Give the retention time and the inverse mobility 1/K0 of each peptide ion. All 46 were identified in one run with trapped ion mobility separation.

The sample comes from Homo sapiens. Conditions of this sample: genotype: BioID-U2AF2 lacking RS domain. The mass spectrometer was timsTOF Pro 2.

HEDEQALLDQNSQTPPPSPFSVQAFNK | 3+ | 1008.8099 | 75.8 min | 1.066
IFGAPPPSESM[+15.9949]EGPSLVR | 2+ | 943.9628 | 66.0 min | 1.139
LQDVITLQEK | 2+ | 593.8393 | 63.0 min | 0.951
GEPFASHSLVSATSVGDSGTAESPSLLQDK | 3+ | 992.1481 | 71.5 min | 1.074
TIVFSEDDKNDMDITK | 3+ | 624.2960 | 59.1 min | 0.880
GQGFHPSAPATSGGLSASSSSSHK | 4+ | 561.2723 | 37.0 min | 0.944
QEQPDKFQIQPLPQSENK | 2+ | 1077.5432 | 55.9 min | 1.212
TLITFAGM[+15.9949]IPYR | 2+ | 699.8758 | 78.4 min | 1.008
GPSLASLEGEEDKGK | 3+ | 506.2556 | 46.9 min | 0.817
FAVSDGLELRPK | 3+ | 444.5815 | 59.4 min | 0.780
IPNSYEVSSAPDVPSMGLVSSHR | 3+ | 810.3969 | 70.2 min | 1.071
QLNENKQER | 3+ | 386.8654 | 9.1 min | 0.727
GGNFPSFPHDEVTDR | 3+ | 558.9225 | 57.1 min | 0.862
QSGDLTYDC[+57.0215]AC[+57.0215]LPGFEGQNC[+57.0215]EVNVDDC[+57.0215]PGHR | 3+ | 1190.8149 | 71.8 min | 1.092
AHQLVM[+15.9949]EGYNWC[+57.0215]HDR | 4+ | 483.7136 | 42.7 min | 0.814
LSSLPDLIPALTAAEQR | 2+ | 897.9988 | 94.4 min | 1.128
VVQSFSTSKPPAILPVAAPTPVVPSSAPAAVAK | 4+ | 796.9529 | 82.2 min | 1.131
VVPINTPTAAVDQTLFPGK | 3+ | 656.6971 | 81.5 min | 0.958
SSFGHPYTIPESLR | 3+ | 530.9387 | 59.0 min | 0.874
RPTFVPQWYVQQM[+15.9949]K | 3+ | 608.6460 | 62.0 min | 0.890
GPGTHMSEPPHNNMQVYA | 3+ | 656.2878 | 45.8 min | 0.864
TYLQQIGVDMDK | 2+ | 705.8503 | 66.7 min | 1.023
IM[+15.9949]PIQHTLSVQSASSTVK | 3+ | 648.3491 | 53.2 min | 0.956
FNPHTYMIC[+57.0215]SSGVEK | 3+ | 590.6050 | 54.4 min | 0.851
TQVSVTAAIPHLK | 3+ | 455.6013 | 60.3 min | 0.823
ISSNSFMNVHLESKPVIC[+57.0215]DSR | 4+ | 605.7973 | 63.2 min | 0.911
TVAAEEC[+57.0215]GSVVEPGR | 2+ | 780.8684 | 42.8 min | 1.025
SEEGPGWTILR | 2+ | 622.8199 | 66.3 min | 0.946
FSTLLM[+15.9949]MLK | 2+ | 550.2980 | 75.6 min | 0.890
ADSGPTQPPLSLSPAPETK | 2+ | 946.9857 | 61.5 min | 1.146
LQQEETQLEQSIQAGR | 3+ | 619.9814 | 57.4 min | 0.915
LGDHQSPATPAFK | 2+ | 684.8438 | 38.3 min | 1.009
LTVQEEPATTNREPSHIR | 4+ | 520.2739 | 37.2 min | 0.849
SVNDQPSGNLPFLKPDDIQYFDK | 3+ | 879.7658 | 84.5 min | 0.991
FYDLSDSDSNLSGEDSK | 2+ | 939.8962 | 59.7 min | 1.139
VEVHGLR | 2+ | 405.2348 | 42.5 min | 0.805
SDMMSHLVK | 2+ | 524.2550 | 42.9 min | 0.904
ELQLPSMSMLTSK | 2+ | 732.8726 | 82.9 min | 1.023
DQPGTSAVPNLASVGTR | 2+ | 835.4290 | 62.2 min | 1.087
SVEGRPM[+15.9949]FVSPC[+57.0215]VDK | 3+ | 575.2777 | 47.8 min | 0.834
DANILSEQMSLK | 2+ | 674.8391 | 68.3 min | 1.007
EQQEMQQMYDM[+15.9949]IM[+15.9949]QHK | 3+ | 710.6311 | 61.6 min | 0.953
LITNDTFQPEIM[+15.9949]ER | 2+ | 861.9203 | 63.9 min | 1.100
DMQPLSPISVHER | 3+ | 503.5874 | 57.3 min | 0.815
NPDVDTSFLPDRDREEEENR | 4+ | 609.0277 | 53.2 min | 0.878
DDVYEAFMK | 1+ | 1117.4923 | 67.7 min | 1.422